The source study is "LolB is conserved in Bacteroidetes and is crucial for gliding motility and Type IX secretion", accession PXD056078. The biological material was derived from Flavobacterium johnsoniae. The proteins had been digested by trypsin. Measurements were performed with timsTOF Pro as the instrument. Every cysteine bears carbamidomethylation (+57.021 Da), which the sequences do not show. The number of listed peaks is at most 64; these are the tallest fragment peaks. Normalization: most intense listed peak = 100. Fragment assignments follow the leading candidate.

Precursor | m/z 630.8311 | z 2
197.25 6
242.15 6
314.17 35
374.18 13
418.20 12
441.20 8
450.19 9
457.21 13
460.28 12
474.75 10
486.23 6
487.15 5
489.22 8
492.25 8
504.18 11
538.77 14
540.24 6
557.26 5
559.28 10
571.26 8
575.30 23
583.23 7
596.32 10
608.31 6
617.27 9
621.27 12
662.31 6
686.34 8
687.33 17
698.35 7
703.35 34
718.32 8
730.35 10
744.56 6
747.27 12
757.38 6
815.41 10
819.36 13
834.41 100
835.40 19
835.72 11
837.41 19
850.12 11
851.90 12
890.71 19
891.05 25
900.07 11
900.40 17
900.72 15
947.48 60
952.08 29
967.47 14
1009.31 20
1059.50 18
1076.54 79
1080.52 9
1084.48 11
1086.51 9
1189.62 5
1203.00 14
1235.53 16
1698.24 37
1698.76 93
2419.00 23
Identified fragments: 460.28 y4 | 575.30 y5 +D | 703.35 y6 +Q | 834.41 y7 +M | 947.48 y8 +I | 1076.54 y9 +E | 538.77 y9++ | 1189.62 y10 +L | 314.17 b3 +ALE | 686.34 y6-NH3 | 1059.50 y9-NH3 | 374.18 internal EIM
Rank 1: ALEIMQDEIAK 0.99
Modified residues: none; Theoretical neutral mass: 1259.6431 Da; Explained intensity: 36%; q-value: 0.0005; Organism: Flavobacterium johnsoniae; Measured neutral mass: 1259.648 Da; Residues whose order the peaks leave open: E8-K11